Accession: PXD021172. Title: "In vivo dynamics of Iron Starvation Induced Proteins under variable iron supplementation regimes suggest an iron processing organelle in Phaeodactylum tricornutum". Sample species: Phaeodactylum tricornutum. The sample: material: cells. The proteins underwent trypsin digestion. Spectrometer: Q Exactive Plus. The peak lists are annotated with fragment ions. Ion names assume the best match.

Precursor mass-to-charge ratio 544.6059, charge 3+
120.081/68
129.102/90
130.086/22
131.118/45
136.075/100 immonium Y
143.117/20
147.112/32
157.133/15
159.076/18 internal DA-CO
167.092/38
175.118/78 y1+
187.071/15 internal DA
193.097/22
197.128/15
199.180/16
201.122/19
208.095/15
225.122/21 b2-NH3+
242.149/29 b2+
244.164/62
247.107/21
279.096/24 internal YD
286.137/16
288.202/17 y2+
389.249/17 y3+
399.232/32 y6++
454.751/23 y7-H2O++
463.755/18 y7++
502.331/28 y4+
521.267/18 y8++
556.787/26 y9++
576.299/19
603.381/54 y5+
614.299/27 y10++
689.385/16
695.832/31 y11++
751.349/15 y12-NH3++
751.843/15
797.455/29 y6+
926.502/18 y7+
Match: IQYDADEH[+57.0215]TLTIR, 90%
Calculated mass: 1630.7951 Da
Precursor mass error: +0.5 ppm
Matched intensity: 53%
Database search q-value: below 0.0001
Protein: Heat shock protein 90 (PTTT1_LOCUS36965, A0A8J9SS28)
Taxon: Phaeodactylum tricornutum
Stretches of unproven order: I1-Q2